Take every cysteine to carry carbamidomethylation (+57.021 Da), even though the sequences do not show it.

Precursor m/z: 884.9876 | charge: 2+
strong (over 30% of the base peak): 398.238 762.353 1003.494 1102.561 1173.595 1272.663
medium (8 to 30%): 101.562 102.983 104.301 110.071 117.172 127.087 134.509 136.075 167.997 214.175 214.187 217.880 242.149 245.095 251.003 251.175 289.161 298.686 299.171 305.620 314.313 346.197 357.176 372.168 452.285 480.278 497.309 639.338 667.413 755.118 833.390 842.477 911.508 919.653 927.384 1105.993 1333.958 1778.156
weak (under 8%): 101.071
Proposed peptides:
1. VGLQVVAVK(ac)APGFGDNR | confident
Mods: acetylation on K9
Elemental formula: C79H129N23O23
Explained intensity: 55%
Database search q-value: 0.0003
Protein: 60 kDa heat shock protein, mitochondrial (Hspd1, P63038)
Species: Mus musculus
Residues the ladder does not order: V1-Q4, P11-D15, N16-R17
What each peak is:
101.071  Q immonium
242.149  internal LQ
289.161  y2+
299.171  internal GLQ
398.238  b4+
480.278  b5-NH3+
497.309  b5+
667.413  b7+
762.353  y7+
833.390  y8+
1003.494  y9+
1102.561  y10+
1173.595  y11+
1272.663  y12+

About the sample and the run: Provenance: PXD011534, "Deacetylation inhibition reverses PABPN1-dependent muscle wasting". The sample analysed here came from Mus musculus. Conditions of this sample: genotype: PABPN1 knockdown (shRNA); extract: acetyl-lysine peptide enrichment. Protein cleavage by trypsin. The peptides were measured on Q Exactive.